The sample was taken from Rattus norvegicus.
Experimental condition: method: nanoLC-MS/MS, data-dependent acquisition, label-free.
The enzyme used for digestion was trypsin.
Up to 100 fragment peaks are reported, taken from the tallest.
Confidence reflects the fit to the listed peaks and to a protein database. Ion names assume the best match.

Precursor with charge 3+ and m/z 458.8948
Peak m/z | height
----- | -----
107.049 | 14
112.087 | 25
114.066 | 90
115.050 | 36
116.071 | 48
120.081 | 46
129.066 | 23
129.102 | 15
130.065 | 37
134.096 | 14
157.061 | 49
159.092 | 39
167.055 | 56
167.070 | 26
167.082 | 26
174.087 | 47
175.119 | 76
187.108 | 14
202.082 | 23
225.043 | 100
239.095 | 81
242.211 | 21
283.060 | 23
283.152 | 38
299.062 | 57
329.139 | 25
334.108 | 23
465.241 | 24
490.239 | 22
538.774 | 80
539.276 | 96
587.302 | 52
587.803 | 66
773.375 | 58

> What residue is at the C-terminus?
It is arginine (R).

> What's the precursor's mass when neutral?
The neutral mass is 1373.663 Da, from (m/z − 1.00728) × 3.

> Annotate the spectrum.
175.119 (y1 +R), 490.239 (y3 +WE), 773.375 (y5 +PW), 465.241 (y6++ +R), 538.774 (y7++ +F), 587.302 (y8++ +P), 202.082 (b2 +NS), 174.087 (a2), 112.087 (immonium R-NH3), 120.081 (immonium F), 159.092 (immonium W), 539.276 (y7++ iso1), 587.803 (y8++ iso1)

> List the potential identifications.
NSPFRPWWER
How sure: 99%

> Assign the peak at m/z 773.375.
The signal at m/z 773.375 is annotated y5: the last 5 residues (PWWER), charge 1+.